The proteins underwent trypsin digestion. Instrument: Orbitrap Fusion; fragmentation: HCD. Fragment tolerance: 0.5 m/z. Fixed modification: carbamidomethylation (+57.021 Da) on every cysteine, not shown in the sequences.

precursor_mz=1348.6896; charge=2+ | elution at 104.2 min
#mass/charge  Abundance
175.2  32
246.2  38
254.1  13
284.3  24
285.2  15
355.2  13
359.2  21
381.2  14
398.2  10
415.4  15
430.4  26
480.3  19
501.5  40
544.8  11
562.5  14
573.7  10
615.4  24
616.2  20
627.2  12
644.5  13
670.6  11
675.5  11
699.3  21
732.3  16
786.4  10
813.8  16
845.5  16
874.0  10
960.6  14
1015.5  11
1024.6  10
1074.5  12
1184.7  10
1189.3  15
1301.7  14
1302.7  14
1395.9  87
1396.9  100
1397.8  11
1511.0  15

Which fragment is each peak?
175.2 -> y1 +R; 246.2 -> y2 +A; 359.2 -> y3 +L; 430.4 -> y4 +A; 501.5 -> y5 +A; 615.4 -> y6 +N; 845.5 -> y8 +VM; 960.6 -> y9 +D; 1395.9 -> y13; 284.3 -> b3 +VLA; 644.5 -> b6 +VNF; 1074.5 -> b10; 1301.7 -> b12 +LN; 1184.7 -> y11-NH3; 480.3 -> b5-NH3; 355.2 -> a4; 1302.7 -> b12 M+1

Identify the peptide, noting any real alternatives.
VLAVNFADDELNPPQLDVMNAALAR (firm, 99%)

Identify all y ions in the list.
y1, y2, y3, y4, y5, y6, y8, y9 and y13.

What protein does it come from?
Putative hydrolase (TK0001_1400, A0A1P8QPI9), residues 308 to 332; the same sequence is also encoded elsewhere (other genes: 2).

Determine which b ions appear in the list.
b3, b6, b10 and b12.

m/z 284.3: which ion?
m/z 284.3 = b3; the first 3 residues (VLA), charge 1+.